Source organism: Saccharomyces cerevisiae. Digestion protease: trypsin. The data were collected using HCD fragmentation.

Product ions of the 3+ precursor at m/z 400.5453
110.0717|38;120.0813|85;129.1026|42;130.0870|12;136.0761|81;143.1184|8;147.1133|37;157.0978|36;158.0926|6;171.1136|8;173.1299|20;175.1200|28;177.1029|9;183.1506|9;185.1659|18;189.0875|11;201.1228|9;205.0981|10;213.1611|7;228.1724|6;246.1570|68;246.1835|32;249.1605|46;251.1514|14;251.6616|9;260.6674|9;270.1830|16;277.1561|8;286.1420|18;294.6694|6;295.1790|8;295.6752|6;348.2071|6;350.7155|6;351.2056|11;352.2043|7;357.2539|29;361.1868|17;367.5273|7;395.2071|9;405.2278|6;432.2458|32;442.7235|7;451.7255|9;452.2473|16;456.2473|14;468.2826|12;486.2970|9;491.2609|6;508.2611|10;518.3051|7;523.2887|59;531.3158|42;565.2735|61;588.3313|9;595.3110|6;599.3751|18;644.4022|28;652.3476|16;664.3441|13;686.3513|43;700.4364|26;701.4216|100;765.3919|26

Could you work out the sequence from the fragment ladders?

Since the precursor at m/z 400.5453 has charge 3+, its neutral mass is 1198.614 Da.

y ladder (C-terminus first), start = water + proton (19.018):
y1 175.1200: +156.1022 = R
y2 246.1570: +71.0370 = A
y3 361.1868: +115.0298 = D
y4 508.2611: +147.0743 = F
y5 565.2735: +57.0124 = G
y6 664.3441: +99.0706 = V
y7 765.3919: +101.0478 = T
Going from the last y ion to the whole peptide (MH+): 434.23 = a stretch that the mass alone does not identify

Putting the steps together: {434.23}TVGFDAR. This is not a full sequence.

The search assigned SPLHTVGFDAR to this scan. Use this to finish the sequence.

434.23 = SPLH (calculated 434.228)
Peptide mass: 1198.609 Da (calculated).

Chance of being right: 0.99
What each peak is:
imm H: 110.0717
imm F: 120.0813
a2+: 157.0978
y1-NH3+: 158.0926
y1+: 175.1200
y2+: 246.1570
a3+: 270.1830
int PLH: 348.2071
y3+: 361.1868
int HTVG: 395.2071
y8-H2O++: 442.7235
y8++: 451.7255
y4+: 508.2611
y5+: 565.2735
y6+: 664.3441
y7+: 765.3919